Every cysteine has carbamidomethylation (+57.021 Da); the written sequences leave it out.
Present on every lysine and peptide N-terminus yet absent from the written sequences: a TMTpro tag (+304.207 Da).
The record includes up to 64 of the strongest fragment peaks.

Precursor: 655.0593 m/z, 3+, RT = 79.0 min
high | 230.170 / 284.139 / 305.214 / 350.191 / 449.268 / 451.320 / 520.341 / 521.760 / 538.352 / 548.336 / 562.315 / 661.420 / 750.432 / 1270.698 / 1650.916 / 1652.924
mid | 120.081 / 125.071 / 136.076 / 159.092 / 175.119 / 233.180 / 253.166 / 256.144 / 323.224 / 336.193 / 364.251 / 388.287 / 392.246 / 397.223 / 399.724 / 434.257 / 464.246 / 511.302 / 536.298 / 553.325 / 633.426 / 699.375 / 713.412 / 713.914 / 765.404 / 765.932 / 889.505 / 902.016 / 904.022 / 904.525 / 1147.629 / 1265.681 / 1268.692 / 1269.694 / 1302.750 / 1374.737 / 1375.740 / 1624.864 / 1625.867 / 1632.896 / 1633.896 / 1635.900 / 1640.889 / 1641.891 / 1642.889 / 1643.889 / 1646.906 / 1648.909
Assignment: SGVLPWLRPDSK
Probability correct: 99%
Mods: only the fixed ones | Theoretical neutral mass: 1962.1548 Da | Matched intensity: 39% | Bonds covered: 7 of 11 | Protein: S-adenosylmethionine synthase isoform type-1 (Mat1a, P13444) | Residues whose order the peaks leave open: P5-R8, P9-D10
Peak annotations: 159.092 (immonium W), 305.214 (cleaved tag), 364.251 (a1), 392.246 (b1), 397.223 (internal LPW), 449.268 (b2), 451.320 (y1), 520.341 (a3), 538.352 (y2), 548.336 (b3), 553.325 (internal PWLR), 633.426 (a4), 661.420 (b4), 713.412 (b10^2), 713.914 (b10^2 M+1), 750.432 (y4), 765.404 (internal PWLRPD), 889.505 (y5-NH3), 1302.750 (y8)

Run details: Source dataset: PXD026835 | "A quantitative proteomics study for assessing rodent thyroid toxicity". Derived from Rattus norvegicus. Proteins were proteolysed with trypsin. Measured on Q Exactive HF (HCD).